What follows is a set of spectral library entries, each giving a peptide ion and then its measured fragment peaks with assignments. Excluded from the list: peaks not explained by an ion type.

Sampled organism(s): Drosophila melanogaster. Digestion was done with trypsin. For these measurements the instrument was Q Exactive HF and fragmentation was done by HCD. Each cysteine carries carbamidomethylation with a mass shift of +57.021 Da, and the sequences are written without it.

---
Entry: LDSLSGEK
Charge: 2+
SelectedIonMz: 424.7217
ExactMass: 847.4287
mz_values: [60.045, 84.045, 84.081, 86.097, 88.040, 102.055, 129.103, 130.086, 147.113, 201.124, 229.119, 298.140, 333.176, 420.210, 620.323, 735.354]
intensity_values: [9, 7, 15, 100, 3, 8, 23, 15, 25, 20, 12, 3, 7, 12, 21, 7]
ion: ["S immonium", "E-H2O immonium", "K-NH3 immonium", "L/I immonium", "D immonium", "E immonium", "y1-H2O", "y1-NH3", "y1", "a2", "b2", "b3-H2O", "y3", "y4", "y6", "y7"]
Conf.: firm, 98%

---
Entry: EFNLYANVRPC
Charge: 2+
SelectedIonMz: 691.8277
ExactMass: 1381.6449
mz_values: [102.055, 120.081, 136.076, 179.048, 200.140, 228.134, 249.123, 259.108, 262.118, 276.101, 277.117, 373.151, 391.159, 432.201, 486.234, 488.237, 504.243, 531.269, 627.319, 645.313, 716.351, 879.416, 992.501, 1106.546]
intensity_values: [3, 21, 17, 4, 11, 10, 29, 23, 4, 28, 15, 58, 25, 15, 5, 3, 3, 5, 10, 32, 90, 100, 24, 18]
ion: ["a1", "F immonium", "Y immonium", "y1", "int NL-CO", "int NL", "a2", "b2-H2O", "int FN", "y2", "b2", "b3-H2O", "b3", "y3", "b4-H2O", "y8-NH3 2+", "b4", "y4", "y10 2+", "y5", "y6", "y7", "y8", "y9"]
Conf.: firm, 99%